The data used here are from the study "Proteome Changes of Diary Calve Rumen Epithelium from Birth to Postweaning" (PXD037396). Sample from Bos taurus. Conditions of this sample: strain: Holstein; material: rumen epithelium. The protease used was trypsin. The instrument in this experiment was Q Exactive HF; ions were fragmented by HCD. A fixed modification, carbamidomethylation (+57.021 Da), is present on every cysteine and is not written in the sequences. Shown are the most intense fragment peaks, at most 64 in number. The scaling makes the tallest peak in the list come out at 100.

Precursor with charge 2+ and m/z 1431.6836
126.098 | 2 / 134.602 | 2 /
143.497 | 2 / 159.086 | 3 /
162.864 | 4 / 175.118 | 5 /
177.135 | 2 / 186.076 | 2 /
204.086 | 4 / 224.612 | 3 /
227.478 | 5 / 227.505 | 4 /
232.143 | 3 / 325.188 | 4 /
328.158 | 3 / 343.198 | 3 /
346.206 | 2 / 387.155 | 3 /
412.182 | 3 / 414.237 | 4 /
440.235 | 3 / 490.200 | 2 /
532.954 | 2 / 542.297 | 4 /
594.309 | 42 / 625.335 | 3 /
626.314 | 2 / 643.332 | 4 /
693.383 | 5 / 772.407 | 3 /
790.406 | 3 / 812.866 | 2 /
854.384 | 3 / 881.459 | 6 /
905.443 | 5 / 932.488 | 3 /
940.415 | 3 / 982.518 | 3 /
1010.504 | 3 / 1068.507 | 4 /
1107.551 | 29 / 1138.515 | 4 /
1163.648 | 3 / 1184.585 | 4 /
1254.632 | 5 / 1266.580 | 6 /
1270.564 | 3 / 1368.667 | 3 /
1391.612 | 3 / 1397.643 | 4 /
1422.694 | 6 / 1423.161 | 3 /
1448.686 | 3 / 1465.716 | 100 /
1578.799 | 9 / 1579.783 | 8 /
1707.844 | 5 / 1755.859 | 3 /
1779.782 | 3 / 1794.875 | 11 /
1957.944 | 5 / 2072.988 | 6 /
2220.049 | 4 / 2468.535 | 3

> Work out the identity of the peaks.
1465.716 [y14], 594.309 [y6], 1107.551 [y11], 1794.875 [y17], 1578.799 [y15], 2072.988 [y19], 1266.580 [b11-18], 1422.694 [parent-18^2], 881.459 [y9], 1254.632 [y12], 1957.944 [y18], 905.443 [b8], 693.383 [y7], 1707.844 [y16], 175.118 [y1], 2220.049 [y20], 1068.507 [b9], 325.188 [b3-18], 1397.643 [b12], 643.332 [b6], 542.297 [b5], 414.237 [b4], 1138.515 [b10-17], 1448.686 [y14-17], 1010.504 [y10], 343.198 [b3], 440.235 [y4], 1368.667 [y13], 1423.161 [parent-17^2], 232.143 [y2], 790.406 [b7], 625.335 [b6-18], 772.407 [b7-18], 626.314 [b6-17]

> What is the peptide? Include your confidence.
LTQAQTFDYSEIPNFPESTVPGHAGR
Match confidence: very strong

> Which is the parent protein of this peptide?
Purine nucleoside phosphorylase (PNP, P55859), residues 42 to 67; the same sequence is also encoded elsewhere (other genes: 1).

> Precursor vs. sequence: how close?
The theoretical m/z is 1431.6883, which gives an error of -3.3 ppm.

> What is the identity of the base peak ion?
Peak at m/z 1465.716, assigned y14: the last 14 residues (PNFPESTVPGHAGR), charge 1+.

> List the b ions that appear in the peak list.
b3, b4, b5, b6, b7, b8, b9 and b12.